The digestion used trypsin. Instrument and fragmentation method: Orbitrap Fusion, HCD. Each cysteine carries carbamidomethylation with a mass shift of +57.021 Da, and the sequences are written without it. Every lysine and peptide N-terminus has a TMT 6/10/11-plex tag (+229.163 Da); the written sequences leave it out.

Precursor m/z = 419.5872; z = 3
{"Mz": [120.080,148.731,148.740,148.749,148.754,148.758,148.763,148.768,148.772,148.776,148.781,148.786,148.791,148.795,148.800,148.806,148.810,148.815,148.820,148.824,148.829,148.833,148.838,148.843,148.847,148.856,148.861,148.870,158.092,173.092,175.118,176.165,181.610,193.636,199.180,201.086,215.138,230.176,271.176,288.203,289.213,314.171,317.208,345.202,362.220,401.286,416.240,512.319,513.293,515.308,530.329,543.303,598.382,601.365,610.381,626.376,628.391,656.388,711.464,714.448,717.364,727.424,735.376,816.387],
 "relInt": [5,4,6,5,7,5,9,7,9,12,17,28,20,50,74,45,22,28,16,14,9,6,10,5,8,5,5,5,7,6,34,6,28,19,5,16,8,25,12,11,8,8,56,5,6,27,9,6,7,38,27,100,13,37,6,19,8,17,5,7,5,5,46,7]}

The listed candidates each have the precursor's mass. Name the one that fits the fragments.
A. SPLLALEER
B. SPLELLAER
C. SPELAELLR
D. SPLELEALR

C = SPELAELLR. b and y ion matches: 3 for A, 4 for B, 9 for C and 5 for D.

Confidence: firm, 99%
Interpreted peaks: y1-NH3 158.092, y1 175.118, y2-NH3 271.176, y2 288.203, int. ELA 314.171, y3 401.286, y4-H2O 512.319, y4 530.329, b3 543.303, y5 601.365, b4 656.388, y6 714.448, b5 727.424